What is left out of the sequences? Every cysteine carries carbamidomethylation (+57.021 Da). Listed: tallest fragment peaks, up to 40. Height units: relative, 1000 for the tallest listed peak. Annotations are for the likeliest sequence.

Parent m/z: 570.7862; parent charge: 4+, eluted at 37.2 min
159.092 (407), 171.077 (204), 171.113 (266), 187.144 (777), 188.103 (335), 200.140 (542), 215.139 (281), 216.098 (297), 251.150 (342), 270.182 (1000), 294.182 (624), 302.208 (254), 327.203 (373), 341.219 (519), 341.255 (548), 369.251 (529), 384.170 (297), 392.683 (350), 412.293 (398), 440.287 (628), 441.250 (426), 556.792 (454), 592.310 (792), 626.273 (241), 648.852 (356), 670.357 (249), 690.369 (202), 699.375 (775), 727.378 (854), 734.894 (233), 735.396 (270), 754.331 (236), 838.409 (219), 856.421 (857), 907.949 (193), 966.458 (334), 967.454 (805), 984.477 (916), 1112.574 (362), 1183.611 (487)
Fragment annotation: y2 +FK 294.182 | y3 +F 441.250 | y6 +TGA 670.357 | y7 +G 727.378 | y8 +E 856.421 | y9 +Q 984.477 | y10 +K 1112.574 | y10^2 556.792 | y11 +A 1183.611 | y11^2 592.310 | y12^2 +I 648.852 | y13^2 +T 699.375 | y14^2 +A 734.894 | y16^2 +CW 907.949 | b2 +NT 216.098 | b5 +LHC 626.273 | y8-H2O 838.409 | y9-NH3 967.454 | y13-H2O^2 690.369 | a2 188.103 | internal TL-CO 187.144 | internal AK 200.140 | internal TL 215.139 | internal LH 251.150 | immonium W 159.092 | y14^2 13C 735.396
Suggested sequence: NTLHCWATIAKQEGTGAFFK
How sure: 0.99
Modified residues: only the fixed ones
Calculated monoisotopic mass: 2279.1157 Da
Intensity explained: 67%
Protein: ADP,ATP carrier protein (sesB, Q26365)
Position in protein: 267-286
Neutral mass: 2279.116 Da
Residues whose order the peaks leave open: N1-T2, L3-H4, T15-A17, F19-K20

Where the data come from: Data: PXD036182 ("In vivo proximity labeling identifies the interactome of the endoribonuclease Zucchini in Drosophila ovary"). The sample derives from Drosophila melanogaster. The sample: material: ovary; genotype: transgenic Zucchini-TurboID; treatment: bait: Zucchini-TurboID; extract: streptavidin-enriched biotinylated peptides. The proteins underwent trypsin digestion. Instrument and fragmentation method: Orbitrap Eclipse, HCD.